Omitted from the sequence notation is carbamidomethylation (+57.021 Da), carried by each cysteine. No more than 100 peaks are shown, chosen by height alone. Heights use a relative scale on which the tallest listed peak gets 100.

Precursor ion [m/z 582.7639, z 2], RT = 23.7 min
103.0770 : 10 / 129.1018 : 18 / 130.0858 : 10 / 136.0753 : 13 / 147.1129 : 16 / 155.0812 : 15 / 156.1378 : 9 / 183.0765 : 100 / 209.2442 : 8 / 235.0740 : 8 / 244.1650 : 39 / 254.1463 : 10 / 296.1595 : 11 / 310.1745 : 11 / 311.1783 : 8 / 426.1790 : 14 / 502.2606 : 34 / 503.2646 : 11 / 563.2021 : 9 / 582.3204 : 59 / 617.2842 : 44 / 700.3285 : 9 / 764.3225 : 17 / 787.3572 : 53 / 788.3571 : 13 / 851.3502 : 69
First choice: [Acetyl]-TGLSM[Oxidation]DGGGSPK (prob. 0.99)
Chemical formula: C46H77N13O20S
Monoisotopic mass: 1163.5129 Da
Matched intensity: 75%
Bonds covered: 6 of 11
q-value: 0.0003
Taxon: Homo sapiens
Residues whose order the peaks leave open: T1-L3, G7-S10
Peak identities: 147.1129 y1+, 244.1650 y2+, 502.2606 y6+, 617.2842 y7+, 764.3225 y8+, 851.3502 y9+, 426.1790 y9++, 129.1018 y1-H2O+, 130.0858 y1-NH3+, 700.3285 y8-CH4SO+, 787.3572 y9-CH4SO+, 183.0765 b2-H2O+, 296.1595 b3-H2O+, 235.0740 int SM[Oxidation], 503.2646 y6+ isotope, 788.3571 y9-CH4SO+ isotope

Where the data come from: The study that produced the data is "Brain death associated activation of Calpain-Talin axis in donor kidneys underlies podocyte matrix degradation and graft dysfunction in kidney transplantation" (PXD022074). Organism(s): Homo sapiens. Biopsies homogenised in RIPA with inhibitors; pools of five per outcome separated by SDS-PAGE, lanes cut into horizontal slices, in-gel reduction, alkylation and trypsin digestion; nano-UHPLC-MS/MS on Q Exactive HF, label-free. Sample details: run type: fraction series; material: kidney cortex biopsy, pooled; fraction: gel slice 23. Protease: trypsin. Data acquired on Q Exactive HF.